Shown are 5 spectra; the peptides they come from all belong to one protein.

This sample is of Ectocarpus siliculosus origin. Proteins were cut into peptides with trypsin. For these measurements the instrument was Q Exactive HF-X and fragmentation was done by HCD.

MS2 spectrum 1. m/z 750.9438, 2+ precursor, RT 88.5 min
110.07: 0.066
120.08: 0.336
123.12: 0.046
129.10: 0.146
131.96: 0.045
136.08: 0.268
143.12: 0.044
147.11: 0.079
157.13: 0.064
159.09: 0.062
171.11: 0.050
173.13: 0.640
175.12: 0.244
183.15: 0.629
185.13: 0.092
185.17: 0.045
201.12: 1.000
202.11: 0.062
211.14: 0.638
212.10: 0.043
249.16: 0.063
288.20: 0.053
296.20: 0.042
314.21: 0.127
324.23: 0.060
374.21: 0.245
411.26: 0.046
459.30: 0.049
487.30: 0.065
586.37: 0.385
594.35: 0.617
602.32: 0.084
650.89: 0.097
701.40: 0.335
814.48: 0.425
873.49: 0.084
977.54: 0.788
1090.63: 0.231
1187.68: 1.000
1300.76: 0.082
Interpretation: SILPLYLDGQILR (99%)
Annotated peaks: imm. Y (136.08), a(2) (173.13), y(1) (175.12), LP-CO internal (183.15), b(2) (201.12), LP internal (211.14), y(2) (288.20), b(3)-H2O (296.20), b(3) (314.21), ILP internal (324.23), PLY internal (374.21), b(4) (411.26), LPLY internal (487.30), y(5) (586.37), y(10)++ (594.35), PLYLD internal (602.32), y(11)++ (650.89), y(6) (701.40), y(7) (814.48), y(8) (977.54), y(9) (1090.63), y(10) (1187.68), y(11) (1300.76)

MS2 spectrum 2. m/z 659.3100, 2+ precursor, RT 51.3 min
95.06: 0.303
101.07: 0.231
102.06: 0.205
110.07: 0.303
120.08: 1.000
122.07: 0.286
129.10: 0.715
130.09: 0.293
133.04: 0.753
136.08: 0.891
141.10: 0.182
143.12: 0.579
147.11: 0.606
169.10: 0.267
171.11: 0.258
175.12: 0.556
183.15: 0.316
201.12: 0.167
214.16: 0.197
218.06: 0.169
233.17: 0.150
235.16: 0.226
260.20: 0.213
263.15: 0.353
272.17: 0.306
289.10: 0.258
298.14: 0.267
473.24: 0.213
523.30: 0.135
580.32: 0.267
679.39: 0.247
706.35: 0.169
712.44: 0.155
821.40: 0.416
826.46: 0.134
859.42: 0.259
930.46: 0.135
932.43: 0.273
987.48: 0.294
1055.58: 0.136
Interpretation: GLC[Carbamidomethyl]GAYN[Deamidated]SYAIK (90%)
Annotated peaks: y(1)-H2O (129.10), y(1)-NH3 (130.09), imm. C(cam) (133.04), imm. Y (136.08), a(2) (143.12), y(1) (147.11), b(2) (171.11), y(2) (260.20), C[Carbamidomethyl]GA internal (289.10), y(7) (859.42), y(8) (930.46), y(9) (987.48)

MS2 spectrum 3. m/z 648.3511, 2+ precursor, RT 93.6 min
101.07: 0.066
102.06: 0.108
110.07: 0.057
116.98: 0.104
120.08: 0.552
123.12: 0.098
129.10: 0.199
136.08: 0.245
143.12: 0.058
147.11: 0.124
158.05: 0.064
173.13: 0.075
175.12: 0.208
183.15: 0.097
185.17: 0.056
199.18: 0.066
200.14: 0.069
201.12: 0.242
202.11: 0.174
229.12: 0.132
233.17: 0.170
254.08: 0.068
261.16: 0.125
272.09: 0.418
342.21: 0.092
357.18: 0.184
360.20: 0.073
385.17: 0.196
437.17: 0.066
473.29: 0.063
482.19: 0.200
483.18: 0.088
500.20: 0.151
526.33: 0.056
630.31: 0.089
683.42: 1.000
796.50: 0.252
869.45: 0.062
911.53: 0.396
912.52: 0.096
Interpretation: [Formyl]-ENLDLPLLNAR (90%)
Annotated peaks: imm. E (102.06), b(1) (158.05), y(1) (175.12), LD-CO internal (201.12), LD internal (229.12), b(2)-H2O (254.08), b(2) (272.09), y(6)++ (342.21), a(3) (357.18), y(3) (360.20), b(3) (385.17), b(4)-H2O (482.19), b(4)-NH3 (483.18), b(4) (500.20), y(6) (683.42), y(7) (796.50), y(8) (911.53)

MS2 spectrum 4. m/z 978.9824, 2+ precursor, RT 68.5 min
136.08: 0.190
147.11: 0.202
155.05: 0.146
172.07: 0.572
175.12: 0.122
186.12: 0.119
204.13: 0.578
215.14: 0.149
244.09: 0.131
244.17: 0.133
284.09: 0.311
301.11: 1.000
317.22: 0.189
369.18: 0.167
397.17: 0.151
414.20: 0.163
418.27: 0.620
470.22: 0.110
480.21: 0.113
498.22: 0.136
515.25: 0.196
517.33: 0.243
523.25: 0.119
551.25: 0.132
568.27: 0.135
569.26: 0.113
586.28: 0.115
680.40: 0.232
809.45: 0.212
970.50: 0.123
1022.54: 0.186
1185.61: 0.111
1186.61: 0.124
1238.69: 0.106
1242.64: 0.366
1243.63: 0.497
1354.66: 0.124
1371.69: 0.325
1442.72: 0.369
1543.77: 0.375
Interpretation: GNELTAQ[Deamidated]GYNVEYVTIGK (85%); GNELTAQGYN[Deamidated]VEYVTIGK (5%)
Annotated peaks (top candidate): imm. Y (136.08), y(1) (147.11), b(2)-NH3 (155.05), b(2) (172.07), y(2)-H2O (186.12), y(2) (204.13), LT internal (215.14), NE internal (244.09), b(3)-NH3 (284.09), b(3) (301.11), y(3) (317.22), b(4)-NH3 (397.17), b(4) (414.20), y(4) (418.27), b(5)-NH3 (498.22), b(5) (515.25), y(5) (517.33), b(6)-H2O (568.27), b(6)-NH3 (569.26), b(6) (586.28), y(6) (680.40), y(7) (809.45), y(9) (1022.54), y(10) (1185.61), y(10) isotope (1186.61), y(11) (1242.64), y(11) isotope (1243.63), y(12)-NH3 (1354.66), y(12) (1371.69), y(13) (1442.72), y(14) (1543.77)

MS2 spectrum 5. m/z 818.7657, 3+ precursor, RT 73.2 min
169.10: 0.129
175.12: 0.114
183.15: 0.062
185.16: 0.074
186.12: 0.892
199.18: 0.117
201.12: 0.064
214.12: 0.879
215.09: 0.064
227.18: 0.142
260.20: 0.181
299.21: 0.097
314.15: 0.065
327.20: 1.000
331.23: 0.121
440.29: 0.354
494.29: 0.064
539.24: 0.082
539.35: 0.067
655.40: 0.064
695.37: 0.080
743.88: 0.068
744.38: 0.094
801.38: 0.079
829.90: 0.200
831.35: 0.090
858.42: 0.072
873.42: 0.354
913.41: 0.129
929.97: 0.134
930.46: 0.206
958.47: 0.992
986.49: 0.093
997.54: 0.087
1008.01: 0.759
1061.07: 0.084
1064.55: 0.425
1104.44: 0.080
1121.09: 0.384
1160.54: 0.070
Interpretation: NVLLVGLSGDRGLC[Propionamide]GAYNSYAIK (90%)
Annotated peaks: a(2) (186.12), LL-CO internal (199.18), LS internal (201.12), b(2) (214.12), LL internal (227.18), y(2) (260.20), a(3) (299.21), b(3) (327.20), y(3) (331.23), b(4) (440.29), y(4) (494.29), b(5) (539.35), y(6) (695.37), y(13)++ (743.88), y(13)++ isotope (744.38), y(15)++ (829.90), y(16)++ (873.42), y(17)++ (929.97), y(18)++ (958.47), y(9) (986.49), y(19)++ (1008.01), y(20)++ (1064.55), y(21)++ (1121.09), y(10) (1160.54)

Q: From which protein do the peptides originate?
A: ATP synthase gamma chain, chloroplastic (ATP, D8LBF0).

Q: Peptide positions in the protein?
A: ENLDLPLLNAR (118-128), NVLLVGLSGDRGLCGAYNSYAIK (132-154), GLCGAYNSYAIK (143-154), GNELTAQGYNVEYVTIGK (160-177), SILPLYLDGQILR (302-314).

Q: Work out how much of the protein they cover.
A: 65 of 376 amino acid residues (17%).